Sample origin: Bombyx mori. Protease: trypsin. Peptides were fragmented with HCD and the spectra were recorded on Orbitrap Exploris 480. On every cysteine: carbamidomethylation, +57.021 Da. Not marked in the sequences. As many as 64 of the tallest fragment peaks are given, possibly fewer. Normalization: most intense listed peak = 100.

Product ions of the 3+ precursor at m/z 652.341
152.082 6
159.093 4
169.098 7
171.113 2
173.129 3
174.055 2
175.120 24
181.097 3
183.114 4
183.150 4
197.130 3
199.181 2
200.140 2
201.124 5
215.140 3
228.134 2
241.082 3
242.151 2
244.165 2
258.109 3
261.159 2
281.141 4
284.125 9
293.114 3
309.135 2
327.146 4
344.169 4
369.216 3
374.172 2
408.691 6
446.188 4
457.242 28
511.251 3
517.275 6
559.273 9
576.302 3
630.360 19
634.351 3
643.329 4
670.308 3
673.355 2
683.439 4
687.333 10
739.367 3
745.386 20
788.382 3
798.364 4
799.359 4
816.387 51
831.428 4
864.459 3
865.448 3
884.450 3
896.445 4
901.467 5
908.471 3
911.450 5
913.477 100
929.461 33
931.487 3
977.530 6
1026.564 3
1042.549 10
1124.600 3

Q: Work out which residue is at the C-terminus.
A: That is arginine (R).

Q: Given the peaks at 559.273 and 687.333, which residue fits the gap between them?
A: The gap is 128.060, which matches glutamine (Q), residue mass 128.059.

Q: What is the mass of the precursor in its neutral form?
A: Applying (m/z − 1.00728) × 3 yields 1954.001 Da.

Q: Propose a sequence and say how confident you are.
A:
1. KSDDLQELIPADLNIDR (prob. 99%)

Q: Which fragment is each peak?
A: 175.120: y1; 517.275: y4; 630.360: y5; 745.386: y6; 913.477: y8; 457.242: y8(2+); 1026.564: y9; 446.188: b4; 559.273: b5; 687.333: b6; 344.169: b6(2+); 408.691: b7(2+); 929.461: b8; 1042.549: b9; 896.445: y8-17; 670.308: b6-17; 798.364: b7-18; 799.359: b7-17; 911.450: b8-18; 901.467: a8; 169.098: PA internal; 200.140: LN-28 internal; 228.134: LN internal; 242.151: LQ internal; 258.109: QE internal; 284.125: PAD internal; 511.251: PADLN internal

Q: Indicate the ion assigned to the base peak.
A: m/z 913.477 is assigned as y8, that is, the last 8 residues (PADLNIDR), charge 1+.

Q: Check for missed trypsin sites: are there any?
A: Cleavage was missed after K1, for a total of 1.

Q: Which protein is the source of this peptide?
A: Carboxyl/cholinesterase 5BL (Bmcce-5bl, D2KWC4), residues 344 to 360 (not unique: other genes encoding it, 2).